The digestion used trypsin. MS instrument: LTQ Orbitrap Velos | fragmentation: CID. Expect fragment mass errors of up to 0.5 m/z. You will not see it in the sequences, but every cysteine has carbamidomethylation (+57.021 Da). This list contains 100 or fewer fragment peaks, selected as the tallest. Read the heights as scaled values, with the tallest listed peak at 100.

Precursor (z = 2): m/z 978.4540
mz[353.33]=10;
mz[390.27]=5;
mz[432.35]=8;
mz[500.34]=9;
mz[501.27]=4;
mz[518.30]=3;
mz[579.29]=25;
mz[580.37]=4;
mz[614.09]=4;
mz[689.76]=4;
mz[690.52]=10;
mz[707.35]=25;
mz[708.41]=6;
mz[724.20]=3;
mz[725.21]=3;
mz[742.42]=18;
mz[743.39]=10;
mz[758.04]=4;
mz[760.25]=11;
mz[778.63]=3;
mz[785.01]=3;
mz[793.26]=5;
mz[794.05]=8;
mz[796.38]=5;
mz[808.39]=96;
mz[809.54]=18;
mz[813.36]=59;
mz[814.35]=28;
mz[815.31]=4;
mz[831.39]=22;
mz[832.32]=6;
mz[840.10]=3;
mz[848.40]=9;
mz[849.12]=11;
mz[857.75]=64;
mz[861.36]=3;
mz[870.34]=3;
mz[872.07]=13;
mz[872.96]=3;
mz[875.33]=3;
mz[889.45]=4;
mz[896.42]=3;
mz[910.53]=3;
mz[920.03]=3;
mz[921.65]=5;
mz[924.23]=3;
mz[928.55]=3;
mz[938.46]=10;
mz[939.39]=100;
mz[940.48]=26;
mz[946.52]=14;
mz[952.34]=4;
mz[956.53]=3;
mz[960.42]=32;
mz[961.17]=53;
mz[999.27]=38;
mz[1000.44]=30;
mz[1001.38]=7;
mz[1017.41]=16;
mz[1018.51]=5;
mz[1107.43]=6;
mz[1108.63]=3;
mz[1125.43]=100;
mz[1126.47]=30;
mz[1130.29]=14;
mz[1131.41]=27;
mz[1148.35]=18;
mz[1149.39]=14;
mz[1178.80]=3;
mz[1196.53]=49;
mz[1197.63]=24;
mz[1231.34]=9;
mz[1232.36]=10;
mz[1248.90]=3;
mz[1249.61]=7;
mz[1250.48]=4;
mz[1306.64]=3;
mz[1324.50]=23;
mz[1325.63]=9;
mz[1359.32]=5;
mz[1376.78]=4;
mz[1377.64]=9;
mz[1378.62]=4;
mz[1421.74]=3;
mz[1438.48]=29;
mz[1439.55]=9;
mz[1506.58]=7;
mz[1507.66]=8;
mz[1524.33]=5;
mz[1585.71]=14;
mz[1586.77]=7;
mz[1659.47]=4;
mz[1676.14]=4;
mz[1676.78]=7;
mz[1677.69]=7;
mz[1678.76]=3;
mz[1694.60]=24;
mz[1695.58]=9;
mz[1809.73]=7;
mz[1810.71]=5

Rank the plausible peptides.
{"EIQFNQAWMTQM(+15.99)GIDK": "firm, 99%"}

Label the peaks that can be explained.
b3-H2O = 353.33; y4 = 432.35; b4-H2O = 500.34; b4 = 518.30; y5 = 579.29; y5 isotope = 580.37; y6 = 707.35; y6 isotope = 708.41; b6-H2O = 742.42; b6 = 760.25; y13++ = 793.26; y7 = 808.39; y7 isotope = 809.54; b7-H2O = 813.36; b7 = 831.39; b7 isotope = 832.32; y14-H2O++ = 848.40; y14++ = 857.75; y8 = 939.39; y8 isotope = 940.48; b8 = 1017.41; b8 isotope = 1018.51; y9-H2O = 1107.43; y9-H2O isotope = 1108.63; y9 = 1125.43; y9 isotope = 1126.47; b9-NH3 = 1131.41; b9 = 1148.35; b9 isotope = 1149.39; y10 = 1196.53; y10 isotope = 1197.63; b10-NH3 = 1232.36; b10 = 1249.61; b10 isotope = 1250.48; y11-H2O = 1306.64; y11 = 1324.50; y11 isotope = 1325.63; b11 = 1377.64; b11 isotope = 1378.62; y12 = 1438.48; y12 isotope = 1439.55; b12-H2O = 1506.58; b12-NH3 = 1507.66; y13 = 1585.71; y13 isotope = 1586.77; b14-H2O = 1676.78; b14 = 1694.60; b14 isotope = 1695.58

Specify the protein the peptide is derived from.
Extracellular serine-rich protein (BN1708_003837, A0A0G4LRH9), residues 567 to 582 (other genes whose proteins hold it: 5).

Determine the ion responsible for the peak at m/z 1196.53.
The signal at m/z 1196.53 is annotated y10: the last 10 residues (AWMTQMGIDK), charge 1+.

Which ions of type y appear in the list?
y4, y5, y6, y7, y8, y9, y10, y11, y12, y13 and y14.